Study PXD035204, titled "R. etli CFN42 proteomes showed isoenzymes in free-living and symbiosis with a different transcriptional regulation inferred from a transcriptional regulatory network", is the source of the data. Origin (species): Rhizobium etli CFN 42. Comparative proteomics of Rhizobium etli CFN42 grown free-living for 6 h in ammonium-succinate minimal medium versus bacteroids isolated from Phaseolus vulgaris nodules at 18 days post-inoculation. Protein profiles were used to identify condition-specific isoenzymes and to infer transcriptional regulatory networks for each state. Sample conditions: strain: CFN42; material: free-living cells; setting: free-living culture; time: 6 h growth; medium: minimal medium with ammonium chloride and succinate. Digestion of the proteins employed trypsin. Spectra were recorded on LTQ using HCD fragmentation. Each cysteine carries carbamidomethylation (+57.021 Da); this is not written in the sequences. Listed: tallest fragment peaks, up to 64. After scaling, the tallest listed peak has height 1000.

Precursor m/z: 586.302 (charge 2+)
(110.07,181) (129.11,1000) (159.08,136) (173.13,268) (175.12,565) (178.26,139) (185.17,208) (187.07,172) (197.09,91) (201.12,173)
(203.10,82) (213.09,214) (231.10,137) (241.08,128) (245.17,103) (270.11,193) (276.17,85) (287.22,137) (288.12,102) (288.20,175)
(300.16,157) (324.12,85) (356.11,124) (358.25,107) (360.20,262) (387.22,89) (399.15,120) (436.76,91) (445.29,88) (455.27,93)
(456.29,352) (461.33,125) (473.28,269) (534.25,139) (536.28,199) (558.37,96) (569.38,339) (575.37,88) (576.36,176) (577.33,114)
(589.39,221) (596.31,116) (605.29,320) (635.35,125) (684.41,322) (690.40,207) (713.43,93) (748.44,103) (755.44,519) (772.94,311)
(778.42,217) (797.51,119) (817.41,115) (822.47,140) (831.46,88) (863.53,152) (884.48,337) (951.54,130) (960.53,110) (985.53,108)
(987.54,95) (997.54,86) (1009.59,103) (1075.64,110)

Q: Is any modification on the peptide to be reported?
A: No, none.

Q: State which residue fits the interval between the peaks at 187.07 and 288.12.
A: Observed difference: 101.05. Matching residue: threonine (T). Residue mass: 101.05.

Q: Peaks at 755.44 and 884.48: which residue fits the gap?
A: The spacing comes out at 129.04. That corresponds to glutamate (E), residue mass 129.04.

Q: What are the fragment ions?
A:
175.12,y(1)
288.20,y(2)
456.29,y(4)
569.38,y(5)
684.41,y(6)
755.44,y(7)
884.48,y(8)
985.53,y(9)
187.07,b(2)
288.12,b(3)
270.11,b(3)-H2O
399.15,b(4)-H2O
159.08,a(2)
300.16,int. ADL

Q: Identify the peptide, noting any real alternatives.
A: DATEADLPAIR 99%

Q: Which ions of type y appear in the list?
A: y1, y2, y4, y5, y6, y7, y8 and y9.

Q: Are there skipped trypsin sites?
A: Count: 0.

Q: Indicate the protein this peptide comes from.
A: Probable phosphinothricin acetyltransferase (Antibiotic resistance) protein (RHE_CH01235, Q2KAU6), residues 9 to 19.